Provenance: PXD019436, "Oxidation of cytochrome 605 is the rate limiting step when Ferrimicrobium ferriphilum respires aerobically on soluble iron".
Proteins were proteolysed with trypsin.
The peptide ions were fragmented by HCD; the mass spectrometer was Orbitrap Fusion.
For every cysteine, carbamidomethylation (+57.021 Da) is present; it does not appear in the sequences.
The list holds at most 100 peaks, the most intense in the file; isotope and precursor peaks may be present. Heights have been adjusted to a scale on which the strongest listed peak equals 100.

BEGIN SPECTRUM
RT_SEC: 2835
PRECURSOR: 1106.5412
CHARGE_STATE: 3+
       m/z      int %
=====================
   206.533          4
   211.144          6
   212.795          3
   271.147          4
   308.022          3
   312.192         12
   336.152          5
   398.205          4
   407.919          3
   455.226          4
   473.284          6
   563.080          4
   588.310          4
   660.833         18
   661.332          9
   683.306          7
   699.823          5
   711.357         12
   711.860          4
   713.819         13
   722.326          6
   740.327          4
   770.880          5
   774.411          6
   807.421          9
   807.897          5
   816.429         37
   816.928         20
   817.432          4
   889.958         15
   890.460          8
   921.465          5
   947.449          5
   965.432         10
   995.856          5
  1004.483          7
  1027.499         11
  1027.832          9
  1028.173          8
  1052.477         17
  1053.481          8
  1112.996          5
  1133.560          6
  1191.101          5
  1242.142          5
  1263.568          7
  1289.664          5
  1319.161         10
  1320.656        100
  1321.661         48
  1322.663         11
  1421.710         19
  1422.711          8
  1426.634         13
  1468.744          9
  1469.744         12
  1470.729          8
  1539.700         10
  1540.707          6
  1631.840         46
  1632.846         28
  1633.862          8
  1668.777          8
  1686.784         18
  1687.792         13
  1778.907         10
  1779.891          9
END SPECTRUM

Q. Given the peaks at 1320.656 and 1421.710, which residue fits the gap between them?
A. Difference 101.054, in line with threonine (T) (residue mass 101.048).

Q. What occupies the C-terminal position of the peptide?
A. R (arginine).

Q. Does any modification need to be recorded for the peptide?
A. Modifications to report: none.

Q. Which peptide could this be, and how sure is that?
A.
#1 TAYFAEGPGASPNYIFPLTPSTNFSVDNLAR: 0.99

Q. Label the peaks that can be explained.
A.
* 211.144 = int(PL)
* 312.192 = int(PLT)
* 336.152 = b3
* 473.284 = y4
* 588.310 = y5
* 660.833 = y12^2+
* 661.332 = y12^2+ isotope
* 683.306 = b6
* 711.357 = y13^2+
* 711.860 = y13^2+ isotope
* 740.327 = b7
* 774.411 = y7
* 807.421 = y15-18^2+
* 816.429 = y15^2+
* 816.928 = y15^2+ isotope
* 817.432 = y15^2+ 2nd isotope
* 889.958 = y16^2+
* 890.460 = y16^2+ isotope
* 965.432 = b10
* 1052.477 = b11
* 1053.481 = b11 isotope
* 1263.568 = b13
* 1289.664 = y24^2+
* 1320.656 = y12
* 1321.661 = y12 isotope
* 1322.663 = y12 2nd isotope
* 1421.710 = y13
* 1422.711 = y13 isotope
* 1426.634 = b14
* 1539.700 = b15
* 1540.707 = b15 isotope
* 1631.840 = y15
* 1632.846 = y15 isotope
* 1633.862 = y15 2nd isotope
* 1668.777 = b16-18
* 1686.784 = b16
* 1687.792 = b16 isotope
* 1778.907 = y16

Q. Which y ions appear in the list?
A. y4, y5, y7, y12, y13, y15, y16 and y24.

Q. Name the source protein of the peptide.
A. Periplasmic oligopeptide-binding protein (oppA, A0A0D8FXN5), residues 58 to 88.